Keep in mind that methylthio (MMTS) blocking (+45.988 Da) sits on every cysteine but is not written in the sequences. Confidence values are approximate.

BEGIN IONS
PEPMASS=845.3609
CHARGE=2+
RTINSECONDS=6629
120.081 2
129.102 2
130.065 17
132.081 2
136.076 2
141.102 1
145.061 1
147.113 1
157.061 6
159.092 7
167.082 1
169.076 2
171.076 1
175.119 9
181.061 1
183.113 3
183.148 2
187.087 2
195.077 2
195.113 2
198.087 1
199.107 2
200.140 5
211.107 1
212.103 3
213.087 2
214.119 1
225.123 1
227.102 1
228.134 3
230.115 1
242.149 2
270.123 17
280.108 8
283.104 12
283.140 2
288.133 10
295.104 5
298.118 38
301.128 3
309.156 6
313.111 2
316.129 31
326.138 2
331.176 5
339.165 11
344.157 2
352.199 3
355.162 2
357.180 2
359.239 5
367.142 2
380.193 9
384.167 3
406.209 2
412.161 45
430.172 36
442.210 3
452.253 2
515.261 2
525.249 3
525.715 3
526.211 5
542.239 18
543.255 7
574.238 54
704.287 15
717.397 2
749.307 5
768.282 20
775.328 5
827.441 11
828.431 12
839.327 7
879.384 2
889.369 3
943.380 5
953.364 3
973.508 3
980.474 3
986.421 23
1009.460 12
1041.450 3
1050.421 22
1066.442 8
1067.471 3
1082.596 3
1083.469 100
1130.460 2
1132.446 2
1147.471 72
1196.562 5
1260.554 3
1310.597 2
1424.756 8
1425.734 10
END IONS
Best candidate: EWNLPPNAPACM(ox)ER
Estimated probability: 99%
Modified residues: oxidation on M12
Chemical formula: C71H108N20O22S3
Theoretical neutral mass: 1688.7109 Da
Error: -2.2 ppm
Bonds covered: 8 of 13
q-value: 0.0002
Observed mass: 1688.707 Da
Residues the ladder does not order: E1-W2, P9-E13
Labelled peaks:
159.092 immonium W
175.119 y1
195.113 internal PP
200.140 internal NL-CO
212.103 internal PN
228.134 internal NL
283.140 internal PNA
288.133 a2
298.118 b2-H2O
301.128 internal WN
309.156 internal PPN
316.129 b2
380.193 internal PPNA
412.161 b3-H2O
430.172 b3
515.261 a4
525.249 b4-H2O
525.715 y9++
542.239 y10-CH4SO++
543.255 b4
574.238 y10++
704.287 y6-CH4SO
768.282 y6
775.328 y7-CH4SO
839.327 y7
889.369 y8-CH4SO
953.364 y8
986.421 y9-CH4SO
1050.421 y9
1083.469 y10-CH4SO
1147.471 y10
1196.562 y11-CH4SO
1260.554 y11
1310.597 y12-CH4SO

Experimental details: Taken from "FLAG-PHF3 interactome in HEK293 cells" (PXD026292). The sample was taken from Homo sapiens. Conditions of this sample: strain: HEK293T; material: cells (anti-FLAG immunoprecipitate); time: 48 h after transfection; extract: glycine eluate, trypsin digest. Proteins were cut into peptides with trypsin. Fragmentation: HCD; instrument: Q Exactive.